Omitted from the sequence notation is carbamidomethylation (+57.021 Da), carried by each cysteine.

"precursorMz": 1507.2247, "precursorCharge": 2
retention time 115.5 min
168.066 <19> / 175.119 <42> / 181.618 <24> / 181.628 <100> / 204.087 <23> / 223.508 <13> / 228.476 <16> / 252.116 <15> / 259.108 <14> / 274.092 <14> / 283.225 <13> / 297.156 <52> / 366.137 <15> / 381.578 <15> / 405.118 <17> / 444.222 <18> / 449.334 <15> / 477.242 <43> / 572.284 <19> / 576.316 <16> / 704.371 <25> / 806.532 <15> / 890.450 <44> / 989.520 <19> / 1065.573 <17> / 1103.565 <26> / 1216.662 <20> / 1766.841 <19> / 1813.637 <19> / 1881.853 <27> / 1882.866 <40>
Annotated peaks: 175.119 (y1 +R), 477.242 (y4 +NTS), 576.316 (y5 +V), 704.371 (y6 +Q), 890.450 (y7 +W), 989.520 (y8 +V), 1103.565 (y9 +N), 1216.662 (y10 +L), 1766.841 (y14), 1881.853 (y15 +D), 297.156 (internal-PAQ), 444.222 (internal-PAQF), 572.284 (internal-PAQFQ), 1882.866 (y15 13C)
Candidates:
- GFTPAQFQAALDEYEELNVWQVNTSR, probability 90%
Monoisotopic mass: 3012.4254 Da | Intensity explained: 53% | Cleavages seen: 10 of 25 | Observed mass: 3012.435 Da | Order not shown by the fragments: G1-L11, E13-E16, N23-S25

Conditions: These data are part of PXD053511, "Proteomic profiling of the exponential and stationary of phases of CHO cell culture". Sample: Cricetulus griseus. Enzyme used for proteolysis: trypsin. The mass spectrometer used was Orbitrap Eclipse, with HCD as the fragmentation method.